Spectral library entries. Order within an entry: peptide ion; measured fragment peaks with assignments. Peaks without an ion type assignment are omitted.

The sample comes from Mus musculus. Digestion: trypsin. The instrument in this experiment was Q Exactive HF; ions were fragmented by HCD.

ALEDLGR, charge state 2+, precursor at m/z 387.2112
84.045	4	imm. E-H2O
86.097	92	imm. L/I
102.055	7	imm. E
112.087	2	imm. R-NH3
157.134	100	a2
158.092	4	y1-NH3
175.119	22	y1
185.128	22	b2
215.116	2	y2-NH3
215.138	4	LE-CO internal
232.141	10	y2
243.133	3	LE internal
345.225	35	y3
351.690	2	y6++
443.224	1	y4-NH3
460.252	21	y4
571.284	5	y5-H2O
572.272	2	y5-NH3
589.294	40	y5
Probability: 0.99